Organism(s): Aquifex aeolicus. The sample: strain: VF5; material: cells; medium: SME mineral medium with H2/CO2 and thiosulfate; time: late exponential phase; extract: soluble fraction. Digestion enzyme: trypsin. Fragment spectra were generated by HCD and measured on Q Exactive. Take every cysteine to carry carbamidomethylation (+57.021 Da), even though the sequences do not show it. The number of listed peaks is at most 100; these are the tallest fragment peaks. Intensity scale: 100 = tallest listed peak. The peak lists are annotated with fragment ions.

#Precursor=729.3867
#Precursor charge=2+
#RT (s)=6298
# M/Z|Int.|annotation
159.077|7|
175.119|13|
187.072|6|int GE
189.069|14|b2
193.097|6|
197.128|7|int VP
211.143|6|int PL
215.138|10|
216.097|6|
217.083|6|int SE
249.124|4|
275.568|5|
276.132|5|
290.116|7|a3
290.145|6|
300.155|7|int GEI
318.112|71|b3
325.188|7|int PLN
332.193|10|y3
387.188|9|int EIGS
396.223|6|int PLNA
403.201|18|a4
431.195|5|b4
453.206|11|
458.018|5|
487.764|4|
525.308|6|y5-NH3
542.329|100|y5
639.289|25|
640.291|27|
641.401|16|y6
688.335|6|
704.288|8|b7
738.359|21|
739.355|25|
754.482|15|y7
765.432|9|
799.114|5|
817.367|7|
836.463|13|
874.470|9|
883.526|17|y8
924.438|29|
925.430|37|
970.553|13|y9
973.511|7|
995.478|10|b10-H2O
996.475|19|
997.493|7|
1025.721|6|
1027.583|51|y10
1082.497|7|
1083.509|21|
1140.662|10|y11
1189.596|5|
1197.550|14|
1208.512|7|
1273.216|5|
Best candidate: MGEIGSEIVPLNAK
Estimated confidence: near certain, 99%
Mods: none; Chemical formula: C63H108N16O21S; Monoisotopic mass: 1456.7596 Da; Mass error: -0.5 ppm; Cleavages seen: 9 of 13; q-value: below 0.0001; Source protein: Methylthioribose-1-phosphate isomerase (mtnA, O67879); Protein positions: 252-265; Species: Aquifex aeolicus; Precursor neutral mass: 1456.759 Da
Looks chimeric with: ASTNSAWVWYDR/2 at m/z 728.33, with b2 159.077, y1 175.119, y2 290.145, y3 453.206, y4 639.289, y5 738.359, y6 924.438